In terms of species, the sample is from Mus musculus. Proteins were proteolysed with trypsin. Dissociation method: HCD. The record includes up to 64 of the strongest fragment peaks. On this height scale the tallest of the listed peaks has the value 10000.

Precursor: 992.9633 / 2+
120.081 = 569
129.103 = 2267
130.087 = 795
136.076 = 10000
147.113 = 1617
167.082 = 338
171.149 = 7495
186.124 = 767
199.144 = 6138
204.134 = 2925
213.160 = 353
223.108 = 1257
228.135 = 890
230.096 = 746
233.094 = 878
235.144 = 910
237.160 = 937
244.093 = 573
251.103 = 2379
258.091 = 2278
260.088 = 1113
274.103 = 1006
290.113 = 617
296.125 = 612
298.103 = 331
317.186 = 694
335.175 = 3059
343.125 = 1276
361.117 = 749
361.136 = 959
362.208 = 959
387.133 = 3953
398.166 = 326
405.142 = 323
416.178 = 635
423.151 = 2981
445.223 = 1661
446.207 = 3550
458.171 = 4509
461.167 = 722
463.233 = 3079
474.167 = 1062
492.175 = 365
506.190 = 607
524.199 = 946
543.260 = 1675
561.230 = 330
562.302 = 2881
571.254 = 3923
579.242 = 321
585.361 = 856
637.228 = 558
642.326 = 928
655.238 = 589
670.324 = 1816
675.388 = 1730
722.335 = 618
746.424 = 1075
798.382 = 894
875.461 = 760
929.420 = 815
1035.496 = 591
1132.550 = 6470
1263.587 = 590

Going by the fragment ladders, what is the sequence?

Precursor m/z 992.9633 at 2+ works out to 1983.912 Da neutral mass.

The y ladder begins at 19.018 (water plus a proton) and is read from the C-terminus:
y1 147.113: +128.095 = K
y2 204.134: +57.021 = G
y3 335.175: +131.041 = M
y4 463.233: +128.058 = Q
y5 562.302: +99.069 = V
y6 675.388: +113.086 = L/I
y7 746.424: +71.036 = A
y8 875.461: +129.037 = E
y9 1035.496: +160.035 = C(+57.02)
y10 1132.550: +97.054 = P
y11 1263.587: +131.037 = M
From the final y ion to the full peptide (MH+): 721.33 = residues not identified by this step

b ladder as read from the N-terminus, with a proton (1.007) as the base:
b2 199.144: +198.137 = tentatively V + V
b3 362.208: +163.064 = Y
b 722.335: +360.127 = residues not identified by this step

These steps get as far as [198.137]Y[360.127]MPC(cam)EALVQMGK, leaving the gaps open. Read L as L or I.

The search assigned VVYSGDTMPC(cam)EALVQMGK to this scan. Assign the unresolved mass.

Gap 198.137 -> VV (198.137)
Gap 360.127 -> SGDT (360.128)
The whole peptide comes to 1983.910 Da, against 1983.912 measured.

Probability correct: 0.99
What each peak is: 147.11: y1, 204.13: y2, 335.18: y3, 463.23: y4, 562.30: y5, 675.39: y6, 746.42: y7, 875.46: y8, 1035.50: y9, 1132.55: y10, 1263.59: y11, 199.14: b2, 362.21: b3, 722.34: b7, 129.10: y1-H2O, 130.09: y1-NH3, 186.12: y2-H2O, 445.22: y4-H2O, 446.21: y4-NH3, 171.15: a2, 213.16: internal LV, 223.11: internal YS-CO, 228.14: internal VQ, 230.10: internal PC(cam)-CO, 233.09: internal TM, 251.10: internal YS, 258.09: internal PC(cam), 260.09: internal SGD, 274.10: internal GDT, 361.12: internal C(cam)EA, 361.14: internal SGDT, 387.13: internal PC(cam)E, 405.14: internal GDTM, 423.15: internal YSGD, 458.17: internal PC(cam)EA, 571.25: internal PC(cam)EAL, 670.32: internal PC(cam)EALV, 136.08: immonium Y